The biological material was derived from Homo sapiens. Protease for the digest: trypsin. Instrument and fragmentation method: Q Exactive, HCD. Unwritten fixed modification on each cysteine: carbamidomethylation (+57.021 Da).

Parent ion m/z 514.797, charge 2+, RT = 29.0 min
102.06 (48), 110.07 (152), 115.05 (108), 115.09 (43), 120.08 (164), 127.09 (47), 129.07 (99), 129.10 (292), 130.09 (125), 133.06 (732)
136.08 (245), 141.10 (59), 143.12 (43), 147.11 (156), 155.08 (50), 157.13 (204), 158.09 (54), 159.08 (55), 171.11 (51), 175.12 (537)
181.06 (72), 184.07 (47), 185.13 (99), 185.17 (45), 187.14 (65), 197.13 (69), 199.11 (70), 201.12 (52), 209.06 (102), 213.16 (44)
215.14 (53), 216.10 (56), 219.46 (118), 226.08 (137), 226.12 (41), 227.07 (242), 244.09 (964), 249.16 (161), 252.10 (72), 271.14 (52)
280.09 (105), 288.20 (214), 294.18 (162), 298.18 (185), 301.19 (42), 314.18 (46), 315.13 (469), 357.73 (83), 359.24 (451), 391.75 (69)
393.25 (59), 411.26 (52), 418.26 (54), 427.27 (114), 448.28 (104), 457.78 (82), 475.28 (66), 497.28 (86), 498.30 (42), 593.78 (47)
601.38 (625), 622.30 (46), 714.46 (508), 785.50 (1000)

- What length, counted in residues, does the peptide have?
  8 amino acid residues.

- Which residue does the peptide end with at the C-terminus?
  R, that is, arginine.

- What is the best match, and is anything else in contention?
  QDALK(+114.04)ALR [0.99]

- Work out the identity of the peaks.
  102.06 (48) [unassigned], 110.07 (152) [unassigned], 115.05 (108) [unassigned], 115.09 (43) [unassigned], 120.08 (164) [unassigned], 127.09 (47) [unassigned], 129.07 (99) [unassigned], 129.10 (292) [unassigned], 130.09 (125) [unassigned], 133.06 (732) [unassigned]
136.08 (245) [unassigned], 141.10 (59) [unassigned], 143.12 (43) [unassigned], 147.11 (156) [unassigned], 155.08 (50) [unassigned], 157.13 (204) [int(AL-CO)], 158.09 (54) [y1-NH3], 159.08 (55) [unassigned], 171.11 (51) [unassigned], 175.12 (537) [y1]
181.06 (72) [unassigned], 184.07 (47) [unassigned], 185.13 (99) [int(AL)], 185.17 (45) [unassigned], 187.14 (65) [unassigned], 197.13 (69) [unassigned], 199.11 (70) [unassigned], 201.12 (52) [unassigned], 209.06 (102) [unassigned], 213.16 (44) [unassigned]
215.14 (53) [unassigned], 216.10 (56) [a2], 219.46 (118) [unassigned], 226.08 (137) [b2-H2O], 226.12 (41) [unassigned], 227.07 (242) [b2-NH3], 244.09 (964) [b2], 249.16 (161) [unassigned], 252.10 (72) [unassigned], 271.14 (52) [unassigned]
280.09 (105) [unassigned], 288.20 (214) [y2], 294.18 (162) [unassigned], 298.18 (185) [unassigned], 301.19 (42) [y4^2], 314.18 (46) [int(K(+114.04)A)], 315.13 (469) [b3], 357.73 (83) [y5^2], 359.24 (451) [y3], 391.75 (69) [unassigned]
393.25 (59) [y6^2], 411.26 (52) [unassigned], 418.26 (54) [unassigned], 427.27 (114) [int(ALK(+114.04))], 448.28 (104) [unassigned], 457.78 (82) [unassigned], 475.28 (66) [unassigned], 497.28 (86) [unassigned], 498.30 (42) [unassigned], 593.78 (47) [unassigned]
601.38 (625) [y4], 622.30 (46) [unassigned], 714.46 (508) [y5], 785.50 (1000) [y6]

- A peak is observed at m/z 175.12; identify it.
  For m/z 175.12, the assignment is y1: the last residue (R), charge 1+.

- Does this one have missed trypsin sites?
  No.